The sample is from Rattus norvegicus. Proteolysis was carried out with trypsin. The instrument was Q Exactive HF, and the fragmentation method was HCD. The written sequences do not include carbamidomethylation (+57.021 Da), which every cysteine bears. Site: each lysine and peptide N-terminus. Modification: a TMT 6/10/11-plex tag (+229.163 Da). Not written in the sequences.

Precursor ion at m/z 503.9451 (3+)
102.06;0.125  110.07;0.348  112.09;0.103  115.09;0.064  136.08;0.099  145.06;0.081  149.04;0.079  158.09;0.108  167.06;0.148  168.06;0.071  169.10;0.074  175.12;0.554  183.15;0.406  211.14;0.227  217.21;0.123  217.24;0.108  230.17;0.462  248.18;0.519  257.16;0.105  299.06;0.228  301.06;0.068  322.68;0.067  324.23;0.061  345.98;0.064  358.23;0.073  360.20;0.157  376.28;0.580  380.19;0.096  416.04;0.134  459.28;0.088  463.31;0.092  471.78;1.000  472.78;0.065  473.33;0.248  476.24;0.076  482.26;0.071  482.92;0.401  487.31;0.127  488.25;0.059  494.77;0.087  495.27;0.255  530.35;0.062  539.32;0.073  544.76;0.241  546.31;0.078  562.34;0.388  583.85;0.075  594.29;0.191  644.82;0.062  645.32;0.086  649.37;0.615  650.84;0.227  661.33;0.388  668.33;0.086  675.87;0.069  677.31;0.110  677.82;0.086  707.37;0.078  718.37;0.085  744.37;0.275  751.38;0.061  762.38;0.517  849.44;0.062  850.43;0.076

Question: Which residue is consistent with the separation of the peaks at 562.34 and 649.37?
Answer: Gap of 87.03 observed, consistent with residue mass 87.03 for serine (S).

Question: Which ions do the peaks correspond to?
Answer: 376.28 = y1 +K, 562.34 = y3 +GE, 649.37 = y4 +S, 358.23 = b1 +Q, 459.28 = b2 +T, 546.31 = b3 +S, 661.33 = b4 +D, 762.38 = b5 +T, 487.31 = y2-H2O, 744.37 = b5-H2O, 102.06 = imm E, 230.17 = cleaved tag

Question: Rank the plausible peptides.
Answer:
1. QTSDTVSGEK (high, 99%)

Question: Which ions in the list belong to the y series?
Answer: y1, y3 and y4.